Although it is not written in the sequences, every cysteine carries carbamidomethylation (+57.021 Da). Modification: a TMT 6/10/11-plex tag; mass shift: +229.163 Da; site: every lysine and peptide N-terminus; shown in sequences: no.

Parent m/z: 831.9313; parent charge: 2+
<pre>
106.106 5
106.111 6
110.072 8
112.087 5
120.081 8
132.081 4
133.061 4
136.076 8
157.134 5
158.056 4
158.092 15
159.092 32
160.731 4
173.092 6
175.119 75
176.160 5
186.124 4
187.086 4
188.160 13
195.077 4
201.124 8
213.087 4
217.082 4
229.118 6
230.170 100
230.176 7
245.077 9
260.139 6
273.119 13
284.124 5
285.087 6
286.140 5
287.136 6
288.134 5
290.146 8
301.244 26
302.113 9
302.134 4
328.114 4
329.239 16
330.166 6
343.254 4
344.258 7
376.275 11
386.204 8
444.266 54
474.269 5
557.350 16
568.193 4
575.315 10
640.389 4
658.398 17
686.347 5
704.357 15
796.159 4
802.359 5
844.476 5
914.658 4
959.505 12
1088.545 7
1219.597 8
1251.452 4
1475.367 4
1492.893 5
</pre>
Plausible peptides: {"VDLTWDETALDR": "near certain"}
Molecular formula: C70[13C]4H116N17[15N]O25
Theoretical neutral mass: 1661.8464 Da
Matched intensity: 76%
Cleavages seen: 10 of 11
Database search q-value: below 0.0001
Neutral mass: 1661.848 Da
Residues the ladder does not order: A9-L10
Explained peaks: 230.170 whole tag; 175.119 y1; 444.266 b2; 159.092 W immonium; 301.244 a1; 658.398 b4; 329.239 b1; 557.350 b3; 704.357 y6; 158.092 y1-NH3; 273.119 y2-NH3; 959.505 b6; 575.315 y5; 302.113 WD internal; 245.077 DE internal; 290.146 y2; 201.124 DL-CO internal; 1219.597 y10; 386.204 y3-NH3; 1088.545 b7; 229.118 DL internal; 173.092 TA internal; 260.139 TW-CO internal; 330.166 DLT internal; 802.359 y7-NH3; 686.347 y6-H2O; 112.087 R-NH3 immonium; 844.476 b5; 284.124 ETA-H2O internal; 288.134 TW internal; 474.269 y4; 640.389 b4-H2O; 217.082 DE-CO internal; 302.134 ETA internal

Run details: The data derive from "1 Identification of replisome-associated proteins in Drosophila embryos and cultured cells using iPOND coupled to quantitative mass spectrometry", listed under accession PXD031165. The sample analysed here came from Drosophila melanogaster. Sample details: material: whole embryos; time: 3-5 h after egg laying (post-MZT); extract: iPOND streptavidin pull-down of EdU-labelled nascent chromatin; multiplexed conditions: EdU pulse and thymidine chase replicates. enzyme=trypsin. Fragmentation was carried out by HCD.